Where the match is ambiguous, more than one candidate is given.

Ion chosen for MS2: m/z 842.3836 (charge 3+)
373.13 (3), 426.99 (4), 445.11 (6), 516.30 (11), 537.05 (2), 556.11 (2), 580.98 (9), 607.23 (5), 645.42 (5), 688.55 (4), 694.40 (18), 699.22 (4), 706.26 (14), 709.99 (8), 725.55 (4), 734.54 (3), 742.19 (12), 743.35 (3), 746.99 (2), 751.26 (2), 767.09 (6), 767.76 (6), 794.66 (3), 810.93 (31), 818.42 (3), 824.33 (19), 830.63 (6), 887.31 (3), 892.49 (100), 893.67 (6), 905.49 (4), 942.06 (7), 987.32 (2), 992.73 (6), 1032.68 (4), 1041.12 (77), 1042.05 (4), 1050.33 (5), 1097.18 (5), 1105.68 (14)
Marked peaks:
892.49: y13^2+
1041.12: y16^2+
810.93: y12^2+
694.40: y16^3+
1105.68: y17^2+
742.19: b7
516.30: y7^2+
580.98: y8^2+
709.99: y10^2+
942.06: y14^2+
445.11: b4
645.42: y9^2+
905.49: b8
887.31: b8-18
743.35: b7 iso1
Likeliest peptide: EGEEPTVYSDEEEPK[TMT6plex]DESAR - 99%
Modifications: a TMT 6/10/11-plex tag on K15 | Molecular formula: C102[13C]4H162N25[15N]O45 | Monoisotopic mass: 2524.1292 Da | Explained intensity: 71% | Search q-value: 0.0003 | Protein match: Membrane-associated progesterone receptor component 1 (PGRMC1, O00264) | Taxon: Homo sapiens | Observed mass: 2524.129 Da

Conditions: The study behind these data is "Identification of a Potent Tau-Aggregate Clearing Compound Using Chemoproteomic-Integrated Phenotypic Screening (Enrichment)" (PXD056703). Material from Homo sapiens was analysed. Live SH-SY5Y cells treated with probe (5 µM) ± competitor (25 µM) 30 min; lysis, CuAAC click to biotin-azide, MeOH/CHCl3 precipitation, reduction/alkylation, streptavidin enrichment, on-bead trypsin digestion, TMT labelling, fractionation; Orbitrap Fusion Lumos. Conditions of this sample: strain: SH-SY5Y; material: cell lysate; extract: streptavidin enrichment of probe-labelled proteins. Enzymatic digestion was performed using trypsin. Which instrument and fragmentation? Orbitrap Fusion Lumos and CID. Expect fragment mass errors of up to 0.5 m/z.